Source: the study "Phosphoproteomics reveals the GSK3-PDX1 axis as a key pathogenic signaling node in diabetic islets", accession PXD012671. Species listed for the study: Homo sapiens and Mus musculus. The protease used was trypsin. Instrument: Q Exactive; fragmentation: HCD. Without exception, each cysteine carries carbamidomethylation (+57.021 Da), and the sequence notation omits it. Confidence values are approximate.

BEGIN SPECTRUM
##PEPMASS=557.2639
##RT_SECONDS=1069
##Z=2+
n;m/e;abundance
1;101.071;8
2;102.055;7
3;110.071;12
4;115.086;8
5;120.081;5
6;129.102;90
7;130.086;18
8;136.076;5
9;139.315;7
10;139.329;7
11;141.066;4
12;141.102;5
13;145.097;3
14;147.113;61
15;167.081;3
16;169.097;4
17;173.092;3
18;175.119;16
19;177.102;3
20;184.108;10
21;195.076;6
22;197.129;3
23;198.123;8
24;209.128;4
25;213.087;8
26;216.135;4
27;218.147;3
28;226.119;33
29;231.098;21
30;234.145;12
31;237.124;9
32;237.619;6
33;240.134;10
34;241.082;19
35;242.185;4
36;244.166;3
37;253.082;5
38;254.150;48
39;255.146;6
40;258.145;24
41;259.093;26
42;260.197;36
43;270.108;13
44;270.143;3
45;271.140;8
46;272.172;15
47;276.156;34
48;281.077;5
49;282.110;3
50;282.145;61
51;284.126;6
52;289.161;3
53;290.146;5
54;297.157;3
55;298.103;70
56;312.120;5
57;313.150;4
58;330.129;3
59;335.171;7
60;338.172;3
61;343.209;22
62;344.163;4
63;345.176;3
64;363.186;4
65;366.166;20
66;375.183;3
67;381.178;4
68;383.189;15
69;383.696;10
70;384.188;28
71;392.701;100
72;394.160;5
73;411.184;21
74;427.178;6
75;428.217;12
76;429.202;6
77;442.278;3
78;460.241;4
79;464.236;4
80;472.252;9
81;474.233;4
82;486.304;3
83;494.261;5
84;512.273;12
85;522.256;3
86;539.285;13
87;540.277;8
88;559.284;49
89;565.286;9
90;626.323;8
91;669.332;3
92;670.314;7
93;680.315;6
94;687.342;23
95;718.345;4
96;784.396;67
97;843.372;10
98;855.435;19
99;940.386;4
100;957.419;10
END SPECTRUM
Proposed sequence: EEAPQSEAPR
Conf.: confident
Formula: C45H72N14O19
Precursor mass error: +3.1 ppm
Backbone bonds with an ion: 8 of 9
Species: Homo sapiens
Measured neutral mass: 1112.513 Da
Stretches of unproven order: none
Peaks accounted for:
Imm-Q 101.071
a1 102.055
y1 175.119
a2 231.098
b2-H2O 241.082
y2-NH3 255.146
b2 259.093
y5-H2O²⁺ 271.140
y2 272.172
internal APQ 297.157
b3-H2O 312.120
internal PQS 313.150
b3 330.129
y6-H2O²⁺ 335.171
y3 343.209
y7-H2O²⁺ 383.696
y7-NH3²⁺ 384.188
y7²⁺ 392.701
b4 427.178
y8²⁺ 428.217
y4 472.252
y5 559.284
y6-H2O 669.332
y6-NH3 670.314
y6 687.342
y7 784.396
y8 855.435